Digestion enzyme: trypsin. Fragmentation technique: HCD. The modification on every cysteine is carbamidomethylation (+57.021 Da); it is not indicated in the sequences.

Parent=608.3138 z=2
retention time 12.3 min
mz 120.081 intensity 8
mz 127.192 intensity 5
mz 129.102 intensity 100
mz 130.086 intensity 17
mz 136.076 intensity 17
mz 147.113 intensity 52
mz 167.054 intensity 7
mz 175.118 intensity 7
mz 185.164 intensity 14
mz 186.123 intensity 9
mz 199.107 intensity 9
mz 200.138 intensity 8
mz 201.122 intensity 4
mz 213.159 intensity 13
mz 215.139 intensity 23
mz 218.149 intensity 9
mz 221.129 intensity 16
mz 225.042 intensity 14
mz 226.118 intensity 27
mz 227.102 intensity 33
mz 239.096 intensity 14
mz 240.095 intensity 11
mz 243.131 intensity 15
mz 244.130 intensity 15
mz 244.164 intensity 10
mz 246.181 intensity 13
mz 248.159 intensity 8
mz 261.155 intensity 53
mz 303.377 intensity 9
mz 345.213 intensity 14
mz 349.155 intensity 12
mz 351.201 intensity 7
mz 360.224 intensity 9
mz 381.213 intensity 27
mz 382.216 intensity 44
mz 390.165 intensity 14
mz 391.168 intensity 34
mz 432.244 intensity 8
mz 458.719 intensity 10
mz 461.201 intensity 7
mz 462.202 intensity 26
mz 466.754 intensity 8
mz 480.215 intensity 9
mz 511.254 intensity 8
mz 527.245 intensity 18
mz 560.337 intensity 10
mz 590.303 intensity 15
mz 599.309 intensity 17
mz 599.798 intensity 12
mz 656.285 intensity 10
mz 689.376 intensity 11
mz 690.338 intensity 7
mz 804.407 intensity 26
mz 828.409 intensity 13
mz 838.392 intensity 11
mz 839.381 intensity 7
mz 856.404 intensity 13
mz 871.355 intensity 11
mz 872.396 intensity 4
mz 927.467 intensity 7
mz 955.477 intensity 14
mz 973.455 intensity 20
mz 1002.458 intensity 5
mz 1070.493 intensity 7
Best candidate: [-17.0265]-QTAKDESLVNK (0.99)
Calculated monoisotopic mass: 1214.6143 Da
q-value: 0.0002
Precursor neutral mass: 1214.613 Da
Order not fixed by the main ion series: Q1-A3, S7-L8
Fragment assignments:
y1-H2O: 129.102
y1-NH3: 130.086
y1: 147.113
y2-NH3: 244.130
y2: 261.155
y3: 360.224
y8²⁺: 466.754
b5: 527.245
y5: 560.337
precursor-H2O²⁺: 599.309
precursor-NH3²⁺: 599.798
b6: 656.285
y6: 689.376
y7: 804.407
a8: 828.409
b8-H2O: 838.392
b8-NH3: 839.381
b8: 856.404
b9: 955.477